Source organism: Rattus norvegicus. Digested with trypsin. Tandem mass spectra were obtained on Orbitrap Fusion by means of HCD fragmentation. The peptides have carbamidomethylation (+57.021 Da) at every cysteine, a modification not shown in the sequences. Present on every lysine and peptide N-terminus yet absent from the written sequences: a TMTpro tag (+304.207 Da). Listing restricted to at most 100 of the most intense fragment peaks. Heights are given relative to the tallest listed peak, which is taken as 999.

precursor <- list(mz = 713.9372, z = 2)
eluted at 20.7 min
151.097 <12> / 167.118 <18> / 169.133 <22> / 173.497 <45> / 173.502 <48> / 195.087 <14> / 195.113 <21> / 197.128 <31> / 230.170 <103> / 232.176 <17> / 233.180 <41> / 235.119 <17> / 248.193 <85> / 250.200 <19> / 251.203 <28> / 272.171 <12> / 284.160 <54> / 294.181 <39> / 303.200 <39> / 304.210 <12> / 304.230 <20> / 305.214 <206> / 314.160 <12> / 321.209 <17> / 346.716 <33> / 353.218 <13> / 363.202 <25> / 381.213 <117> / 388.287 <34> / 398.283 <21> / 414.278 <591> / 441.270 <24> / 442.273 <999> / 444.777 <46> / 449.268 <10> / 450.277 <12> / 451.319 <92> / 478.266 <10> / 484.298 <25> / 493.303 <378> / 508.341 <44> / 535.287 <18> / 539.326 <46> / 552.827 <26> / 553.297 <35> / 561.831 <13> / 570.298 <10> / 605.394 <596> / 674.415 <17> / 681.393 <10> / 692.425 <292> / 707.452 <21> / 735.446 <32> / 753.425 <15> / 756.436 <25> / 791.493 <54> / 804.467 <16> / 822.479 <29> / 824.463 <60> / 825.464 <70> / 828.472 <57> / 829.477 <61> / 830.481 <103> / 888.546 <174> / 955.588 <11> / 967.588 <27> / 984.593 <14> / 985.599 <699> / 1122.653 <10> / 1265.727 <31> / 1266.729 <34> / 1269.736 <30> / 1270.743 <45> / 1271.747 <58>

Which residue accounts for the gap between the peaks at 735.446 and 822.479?
The gap is 87.033, which matches serine (S), residue mass 87.032.

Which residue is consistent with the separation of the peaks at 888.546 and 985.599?
It works out to 97.053, which fits proline (P) (residue mass 97.053).

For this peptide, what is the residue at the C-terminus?
That is lysine (K).

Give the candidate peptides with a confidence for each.
HPPVSPGK (confidence 0.99)

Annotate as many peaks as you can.
167.118: PP-CO internal, 169.133: PV-CO internal, 195.113: PP internal, 197.128: PV internal, 284.160: PVS internal, 294.181: PPV internal, 305.214: intact tag, 346.716: y4^2, 381.213: PPVS internal, 414.278: a1, 442.273: b1, 444.777: y6^2, 451.319: y1, 478.266: PPVSP internal, 484.298: y7-H2O^2, 493.303: y7^2, 508.341: y2, 535.287: PPVSPG internal, 539.326: b2, 605.394: y3, 674.415: y4-H2O, 692.425: y4, 707.452: a4, 735.446: b4, 791.493: y5, 804.467: b5-H2O, 822.479: b5, 888.546: y6, 967.588: y7-H2O, 985.599: y7

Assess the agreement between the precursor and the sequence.
The computed m/z is 713.9367; the error is therefore +0.6 ppm.

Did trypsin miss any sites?
Missed cleavages: none.